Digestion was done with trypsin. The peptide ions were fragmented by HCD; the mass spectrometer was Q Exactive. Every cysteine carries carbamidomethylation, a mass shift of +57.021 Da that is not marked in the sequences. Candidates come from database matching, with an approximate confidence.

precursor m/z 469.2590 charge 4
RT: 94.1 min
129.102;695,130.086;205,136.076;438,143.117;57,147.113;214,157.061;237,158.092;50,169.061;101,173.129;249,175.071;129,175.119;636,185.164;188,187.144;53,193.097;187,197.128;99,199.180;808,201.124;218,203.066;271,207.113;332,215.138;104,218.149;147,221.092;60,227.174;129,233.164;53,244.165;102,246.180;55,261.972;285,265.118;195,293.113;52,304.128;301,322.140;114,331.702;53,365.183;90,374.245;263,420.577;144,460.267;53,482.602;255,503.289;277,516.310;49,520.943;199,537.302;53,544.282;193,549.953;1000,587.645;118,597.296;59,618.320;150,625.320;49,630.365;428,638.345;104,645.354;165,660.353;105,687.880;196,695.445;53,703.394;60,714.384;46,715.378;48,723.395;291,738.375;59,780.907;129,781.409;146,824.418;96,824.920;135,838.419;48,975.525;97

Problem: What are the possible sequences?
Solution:
#1 LLSDADKRPFIDEAKR, confident, 99%

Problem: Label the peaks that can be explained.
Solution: y14^3 = 549.95 | a2 = 199.18 | y1 = 175.12 | y10^2 = 630.37 | y12^2 = 723.40 | y4 = 503.29 | internal SD = 203.07 | y3 = 374.25 | y12^3 = 482.60 | internal LS-28 = 173.13 | internal LS = 201.12 | y13^3 = 520.94 | y11^2 = 687.88 | y5 = 618.32 | y13^2+i = 781.41 | y10^3 = 420.58 | y14^2+i = 824.92 | y13^2 = 780.91 | internal SD-28 = 175.07 | b2 = 227.17 | y15^3 = 587.65 | y8 = 975.53 | y14^2 = 824.42 | b6-18 = 597.30 | y1-17 = 158.09 | y6-17 = 714.38

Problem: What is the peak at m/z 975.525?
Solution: m/z 975.525 = y8; the last 8 residues (PFIDEAKR), charge 1+.